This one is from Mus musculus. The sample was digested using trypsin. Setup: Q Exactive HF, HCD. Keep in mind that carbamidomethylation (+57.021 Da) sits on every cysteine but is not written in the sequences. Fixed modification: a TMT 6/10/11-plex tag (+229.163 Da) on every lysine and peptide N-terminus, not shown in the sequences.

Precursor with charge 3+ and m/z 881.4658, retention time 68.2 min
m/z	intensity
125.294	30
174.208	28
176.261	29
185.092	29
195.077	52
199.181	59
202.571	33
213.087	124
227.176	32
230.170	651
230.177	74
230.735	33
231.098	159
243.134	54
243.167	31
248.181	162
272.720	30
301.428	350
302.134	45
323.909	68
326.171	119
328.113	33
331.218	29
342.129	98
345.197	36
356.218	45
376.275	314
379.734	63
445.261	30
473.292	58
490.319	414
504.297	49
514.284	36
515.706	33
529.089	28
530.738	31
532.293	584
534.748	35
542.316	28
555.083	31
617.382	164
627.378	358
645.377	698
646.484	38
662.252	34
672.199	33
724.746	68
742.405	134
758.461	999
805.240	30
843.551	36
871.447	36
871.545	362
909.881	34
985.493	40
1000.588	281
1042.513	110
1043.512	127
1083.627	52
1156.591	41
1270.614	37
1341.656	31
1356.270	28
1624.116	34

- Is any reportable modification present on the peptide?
  None.

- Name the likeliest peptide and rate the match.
  TNSILLETEAADLGNEDHNK
Estimated confidence: 99%

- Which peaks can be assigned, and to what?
  IL-CO internal at 199.18, ET-H2O internal at 213.09, IL internal at 227.18, intact tag at 230.17, ET internal at 231.10, LE internal at 243.13, TEA internal at 302.13, b1 at 331.22, LLE internal at 356.22, y1 at 376.28, b2 at 445.26, y2-NH3 at 473.29, y2 at 490.32, a3 at 504.30, b3-H2O at 514.28, b3 at 532.29, a4 at 617.38, y3 at 627.38, b4 at 645.38, y4 at 742.41, b5 at 758.46, a6 at 843.55, y5 at 871.45, b6 at 871.55, y6 at 985.49, b7 at 1000.59, y7 at 1042.51, y7 isotope at 1043.51, b8-H2O at 1083.63, y19++ at 1156.59, y9 at 1270.61, y10 at 1341.66

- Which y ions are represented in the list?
  y1, y2, y3, y4, y5, y6, y7, y9, y10 and y19.

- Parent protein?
  Trafficking kinesin-binding protein 1 (Trak1, Q6PD31), residues 460 to 479 (not unique: other genes encoding it, 1).